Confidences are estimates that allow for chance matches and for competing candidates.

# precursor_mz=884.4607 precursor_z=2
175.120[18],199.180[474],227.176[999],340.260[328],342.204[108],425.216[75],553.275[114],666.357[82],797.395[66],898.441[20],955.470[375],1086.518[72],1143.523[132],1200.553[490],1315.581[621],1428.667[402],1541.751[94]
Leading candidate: ILILDGGMGTMIQSYR
Conf.: 0.99
Other contenders: none
Modified residues: none
Precursor error: +0.5 ppm
Share of listed intensity explained: 100%
Bonds covered: 13 of 15
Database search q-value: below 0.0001
Precursor neutral mass: 1766.907 Da
Stretches of unproven order: S14-Y15
Explained peaks:
y1: 175.120
a2: 199.180
b2: 227.176
b3: 340.260
internal ILD: 342.204
y3: 425.216
y4: 553.275
y5: 666.357
y6: 797.395
y7: 898.441
y8: 955.470
y9: 1086.518
y10: 1143.523
y11: 1200.553
y12: 1315.581
y13: 1428.667
y14: 1541.751

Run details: Derived from Pseudomonas putida KT2440. Sample conditions: strain: PaW85 (KT2440 isogenic); material: whole cells; genotype: truA deletion; medium: M9 glucose + casamino acids; time: mid-log phase. Protein digestion was performed with trypsin. What were the spectra measured on? LTQ Orbitrap XL.